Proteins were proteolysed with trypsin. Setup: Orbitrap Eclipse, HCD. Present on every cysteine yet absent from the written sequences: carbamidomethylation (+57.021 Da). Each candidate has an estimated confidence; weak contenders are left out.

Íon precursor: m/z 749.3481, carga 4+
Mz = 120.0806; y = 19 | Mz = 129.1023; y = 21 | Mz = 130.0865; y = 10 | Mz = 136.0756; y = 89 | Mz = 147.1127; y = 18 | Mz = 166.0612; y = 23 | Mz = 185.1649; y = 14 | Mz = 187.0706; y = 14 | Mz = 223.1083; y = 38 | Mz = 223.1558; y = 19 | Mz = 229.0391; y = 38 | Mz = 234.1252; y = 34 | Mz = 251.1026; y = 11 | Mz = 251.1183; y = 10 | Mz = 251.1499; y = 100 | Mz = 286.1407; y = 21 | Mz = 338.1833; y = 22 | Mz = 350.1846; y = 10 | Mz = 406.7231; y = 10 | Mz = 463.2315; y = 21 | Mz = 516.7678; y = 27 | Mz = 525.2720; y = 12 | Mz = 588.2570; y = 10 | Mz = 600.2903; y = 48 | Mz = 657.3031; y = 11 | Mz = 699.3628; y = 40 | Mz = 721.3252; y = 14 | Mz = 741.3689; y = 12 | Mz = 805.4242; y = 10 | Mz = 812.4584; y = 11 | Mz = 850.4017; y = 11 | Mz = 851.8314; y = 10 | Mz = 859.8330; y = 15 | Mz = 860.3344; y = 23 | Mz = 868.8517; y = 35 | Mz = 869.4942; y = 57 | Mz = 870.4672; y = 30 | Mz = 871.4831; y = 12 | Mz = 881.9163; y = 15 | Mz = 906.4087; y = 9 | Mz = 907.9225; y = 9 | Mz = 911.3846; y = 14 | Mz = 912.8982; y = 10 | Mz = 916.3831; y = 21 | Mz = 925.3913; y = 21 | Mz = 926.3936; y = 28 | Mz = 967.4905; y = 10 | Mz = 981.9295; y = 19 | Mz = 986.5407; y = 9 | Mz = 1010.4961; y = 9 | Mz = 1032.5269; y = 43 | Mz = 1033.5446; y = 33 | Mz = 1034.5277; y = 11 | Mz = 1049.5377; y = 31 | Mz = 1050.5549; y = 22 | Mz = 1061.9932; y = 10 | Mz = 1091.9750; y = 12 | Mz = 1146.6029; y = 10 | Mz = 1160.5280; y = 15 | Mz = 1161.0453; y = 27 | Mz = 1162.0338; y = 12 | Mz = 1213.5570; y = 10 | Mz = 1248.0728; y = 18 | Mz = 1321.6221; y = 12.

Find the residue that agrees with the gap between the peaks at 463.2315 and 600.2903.
The spacing of 137.0588 matches histidine (H), whose residue mass is 137.0589.

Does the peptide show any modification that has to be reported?
No.

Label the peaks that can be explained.
y1 at 147.1127 | y4 at 463.2315 | y5 at 600.2903 | y6 at 699.3628 | y6²⁺ at 350.1846 | y7 at 812.4584 | y7²⁺ at 406.7231 | y9 at 1032.5269 | y9²⁺ at 516.7678 | y16²⁺ at 907.9225 | y20²⁺ at 1160.5280 | b2 at 251.1499 | b3 at 338.1833 | b15²⁺ at 868.8517 | b16²⁺ at 925.3913 | b17²⁺ at 981.9295 | b19²⁺ at 1091.9750 | b24³⁺ at 906.4087 | y1-H2O at 129.1023 | y1-NH3 at 130.0865 | b6-H2O at 657.3031 | b15-H2O²⁺ at 859.8330 | b16-H2O²⁺ at 916.3831 | b23-H2O²⁺ at 1321.6221 | a2 at 223.1558 | internal SY-CO at 223.1083 | internal SY at 251.1026 | internal SPT at 286.1407 | imm. F at 120.0806 | imm. Y at 136.0756 | b15-H2O²⁺+i at 860.3344

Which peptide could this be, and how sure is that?
LHSYSSPTFCDHCGSLLYGLVHQGMK
Confidence in the match: very high, 99%

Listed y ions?
y1, y4, y5, y6, y7, y9, y16 and y20.

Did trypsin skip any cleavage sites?
No site was missed.